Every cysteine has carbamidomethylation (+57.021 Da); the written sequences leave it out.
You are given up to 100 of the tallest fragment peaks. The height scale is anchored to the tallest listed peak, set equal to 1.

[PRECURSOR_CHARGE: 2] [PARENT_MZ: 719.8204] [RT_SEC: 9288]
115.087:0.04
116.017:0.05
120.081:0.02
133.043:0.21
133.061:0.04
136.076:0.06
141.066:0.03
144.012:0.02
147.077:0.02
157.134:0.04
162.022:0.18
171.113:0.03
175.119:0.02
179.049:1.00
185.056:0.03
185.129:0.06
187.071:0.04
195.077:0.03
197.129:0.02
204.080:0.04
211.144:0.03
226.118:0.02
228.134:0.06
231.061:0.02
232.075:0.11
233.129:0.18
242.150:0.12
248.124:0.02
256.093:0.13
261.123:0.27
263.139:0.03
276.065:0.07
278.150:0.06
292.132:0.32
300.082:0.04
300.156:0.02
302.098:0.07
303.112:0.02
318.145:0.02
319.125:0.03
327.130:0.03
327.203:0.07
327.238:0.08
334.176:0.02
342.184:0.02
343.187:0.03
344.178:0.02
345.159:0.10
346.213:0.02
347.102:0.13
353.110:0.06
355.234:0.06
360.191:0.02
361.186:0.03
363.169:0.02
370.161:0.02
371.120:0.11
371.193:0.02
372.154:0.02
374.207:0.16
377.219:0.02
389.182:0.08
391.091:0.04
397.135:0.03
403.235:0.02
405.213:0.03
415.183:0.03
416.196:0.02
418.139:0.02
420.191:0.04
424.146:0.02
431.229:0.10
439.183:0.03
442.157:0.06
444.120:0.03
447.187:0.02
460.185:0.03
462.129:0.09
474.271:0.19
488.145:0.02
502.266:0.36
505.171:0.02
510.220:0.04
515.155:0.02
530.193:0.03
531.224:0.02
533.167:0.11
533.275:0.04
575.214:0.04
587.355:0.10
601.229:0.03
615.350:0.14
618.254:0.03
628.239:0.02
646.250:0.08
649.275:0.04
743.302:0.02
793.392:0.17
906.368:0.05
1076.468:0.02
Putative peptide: ADDCALPYLGAIC
Assignment confidence: 99%
Could also be: -
Chemical formula: C61H95N15O21S2
Bond coverage: 11 of 12
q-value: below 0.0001
Species: Homo sapiens
Neutral mass: 1437.626 Da
Cleavage: one end was not made by the enzyme
Residues whose order the peaks leave open: A1-D2
Peak annotations: 179.049 is y1, 502.266 is PYLGA internal, 292.132 is y2, 133.043 is imm C(cam), 793.392 is y7, 374.207 is LPY internal, 615.350 is PYLGAI internal, 347.102 is DCA internal, 242.150 is LGA internal, 533.167 is b5, 345.159 is y3-H2O, 431.229 is PYLG internal, 462.129 is b4, 646.250 is b6, 302.098 is b3, 355.234 is LGAI internal, 136.076 is imm Y, 906.368 is b8, 391.091 is DDC internal, 533.275 is y5, 420.191 is y4, 187.071 is b2, 405.213 is YLGA internal, 444.120 is b4-H2O, 618.254 is a6, 460.185 is DCAL internal, 334.176 is YLG internal, 743.302 is b7, 628.239 is b6-H2O, 363.169 is y3, 1076.468 is b10, 515.155 is b5-H2O, 505.171 is a5

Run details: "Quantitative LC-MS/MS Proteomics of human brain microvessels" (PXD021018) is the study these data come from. Organism(s): Homo sapiens. Experimental condition: material: brain microvessels; extract: tryptic peptides (FASP). The digestion used trypsin. Mass spectrometer Q Exactive HF, fragmentation HCD.